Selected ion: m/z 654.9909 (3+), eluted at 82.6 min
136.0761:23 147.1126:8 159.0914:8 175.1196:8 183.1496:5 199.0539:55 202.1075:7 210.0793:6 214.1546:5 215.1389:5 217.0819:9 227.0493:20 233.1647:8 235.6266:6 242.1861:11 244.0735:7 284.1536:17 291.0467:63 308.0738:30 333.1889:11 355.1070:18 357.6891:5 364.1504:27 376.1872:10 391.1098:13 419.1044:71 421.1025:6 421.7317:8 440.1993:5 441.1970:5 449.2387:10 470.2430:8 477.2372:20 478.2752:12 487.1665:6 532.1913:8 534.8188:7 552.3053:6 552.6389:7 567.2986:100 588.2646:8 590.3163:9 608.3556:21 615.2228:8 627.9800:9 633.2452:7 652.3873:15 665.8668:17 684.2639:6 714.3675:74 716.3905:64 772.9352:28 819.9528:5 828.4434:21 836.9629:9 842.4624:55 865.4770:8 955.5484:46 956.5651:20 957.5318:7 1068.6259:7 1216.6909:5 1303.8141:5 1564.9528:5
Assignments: 175.1196 [y1 +R], 333.1889 [y3 +SA], 470.2430 [y4 +H], 235.6266 [y4++], 567.2986 [y5 +P], 284.1536 [y5++], 714.3675 [y6 +F], 357.6891 [y6++], 842.4624 [y7 +K], 421.7317 [y7++], 955.5484 [y8 +L], 478.2752 [y8++], 1068.6259 [y9 +I], 534.8188 [y9++], 608.3556 [y10++ +F], 665.8668 [y11++ +D], 716.3905 [y12++ +T], 772.9352 [y13++ +L], 836.9629 [y14++ +Q], 291.0467 [b2 +C[Pyro-carbamidomethyl]M[Oxidation]], 419.1044 [b3 +Q], 532.1913 [b4 +L], 633.2452 [b5 +T], 828.4434 [y14-NH3++], 227.0493 [b2-CH4SO], 355.1070 [b3-CH4SO], 615.2228 [b5-H2O], 684.2639 [b6-CH4SO], 391.1098 [a3], 215.1389 [int LT], 217.0819 [int TD], 242.1861 [int LK], 364.1504 [int TDF], 376.1872 [int DFI], 477.2372 [int LTDF]
Best candidate: C[Pyro-carbamidomethyl]M[Oxidation]QLTDFILKFPHSAR
ID confidence: 0.90
Theoretical neutral mass: 1961.9492 Da | Intensity explained: 73% | Bond coverage: 13 of 15 | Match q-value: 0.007 | Precursor neutral mass: 1961.951 Da

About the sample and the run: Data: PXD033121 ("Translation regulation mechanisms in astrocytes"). Species of origin: Mus musculus. Enzyme used for proteolysis: trypsin. Mass spectrometer Q Exactive HF, fragmentation HCD.